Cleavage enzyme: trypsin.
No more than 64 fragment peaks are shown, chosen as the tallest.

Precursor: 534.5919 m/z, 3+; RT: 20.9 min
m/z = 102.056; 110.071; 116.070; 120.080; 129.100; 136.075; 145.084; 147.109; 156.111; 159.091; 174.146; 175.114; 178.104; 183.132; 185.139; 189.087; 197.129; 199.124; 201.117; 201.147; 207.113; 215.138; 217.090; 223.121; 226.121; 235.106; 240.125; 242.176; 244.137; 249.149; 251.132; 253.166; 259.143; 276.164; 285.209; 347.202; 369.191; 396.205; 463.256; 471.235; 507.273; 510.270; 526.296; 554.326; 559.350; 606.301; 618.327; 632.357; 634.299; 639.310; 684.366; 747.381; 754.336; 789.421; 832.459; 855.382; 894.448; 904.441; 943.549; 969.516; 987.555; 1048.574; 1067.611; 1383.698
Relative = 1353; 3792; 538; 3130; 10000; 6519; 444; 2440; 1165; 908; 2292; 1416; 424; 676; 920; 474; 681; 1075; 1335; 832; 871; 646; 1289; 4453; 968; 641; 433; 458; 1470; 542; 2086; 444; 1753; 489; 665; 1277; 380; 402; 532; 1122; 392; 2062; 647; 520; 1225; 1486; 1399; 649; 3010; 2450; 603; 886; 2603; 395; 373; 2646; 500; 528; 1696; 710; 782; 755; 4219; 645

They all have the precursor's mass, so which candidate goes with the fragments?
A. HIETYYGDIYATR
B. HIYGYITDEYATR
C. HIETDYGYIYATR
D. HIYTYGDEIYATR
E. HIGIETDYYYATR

B fits best. Looking at matched b and y ions, we get 3 for A, 9 for B, 3 for C, 3 for D and 3 for E.

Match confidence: 99%
Annotation:
m/z 102.056: immonium E
m/z 110.071: immonium H
m/z 136.075: immonium Y
m/z 259.143: y2-NH3
m/z 276.164: y2
m/z 347.202: y3
m/z 396.205: b3-H2O
m/z 471.235: b4
m/z 510.270: y4
m/z 606.301: a5
m/z 634.299: b5
m/z 639.310: y5
m/z 747.381: b6
m/z 754.336: y6
m/z 855.382: y7